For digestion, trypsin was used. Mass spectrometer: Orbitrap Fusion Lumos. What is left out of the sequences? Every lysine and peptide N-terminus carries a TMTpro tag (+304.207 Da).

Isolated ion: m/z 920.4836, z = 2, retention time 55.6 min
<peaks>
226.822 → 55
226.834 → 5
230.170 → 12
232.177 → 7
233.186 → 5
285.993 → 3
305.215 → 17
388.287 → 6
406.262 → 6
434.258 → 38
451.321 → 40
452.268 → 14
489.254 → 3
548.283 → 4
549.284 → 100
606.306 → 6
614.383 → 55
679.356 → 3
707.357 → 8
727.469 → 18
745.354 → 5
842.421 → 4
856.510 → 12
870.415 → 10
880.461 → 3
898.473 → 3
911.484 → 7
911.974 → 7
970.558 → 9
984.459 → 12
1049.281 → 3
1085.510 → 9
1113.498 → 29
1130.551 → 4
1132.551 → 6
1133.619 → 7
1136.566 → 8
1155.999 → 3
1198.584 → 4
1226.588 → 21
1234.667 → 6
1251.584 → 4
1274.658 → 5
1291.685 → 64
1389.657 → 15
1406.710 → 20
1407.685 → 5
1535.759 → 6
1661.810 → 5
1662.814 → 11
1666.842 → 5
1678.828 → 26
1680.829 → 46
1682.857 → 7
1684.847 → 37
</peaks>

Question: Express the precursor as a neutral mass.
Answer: 1838.953 Da, i.e. (m/z − 1.00728) × 2.

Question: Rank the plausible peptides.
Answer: EN[+0.9840]GTYNEIYK
Reliability: 99%
Other possibilities: nothing close

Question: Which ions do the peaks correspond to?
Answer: 549.284 [b2], 1291.685 [y8], 614.383 [y2], 451.321 [y1], 434.258 [b1], 1113.498 [b7], 1226.588 [b8], 1406.710 [y9], 727.469 [y3], 305.215 [whole tag], 1389.657 [b9], 856.510 [y4], 984.459 [b6], 870.415 [b5], 970.558 [y5], 1085.510 [a7], 707.357 [b4], 911.974 [prec-17^2], 911.484 [prec-18^2], 1133.619 [y6], 1234.667 [y7], 606.306 [b3], 406.262 [a1], 1274.658 [y8-17], 842.421 [a5], 679.356 [a4]

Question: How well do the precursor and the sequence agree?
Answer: Theory gives m/z 920.4846; the error is then -1.1 ppm.

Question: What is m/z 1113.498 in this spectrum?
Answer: m/z 1113.498 is labelled b7, which refers to the first 7 residues (ENGTYNE), charge 1+.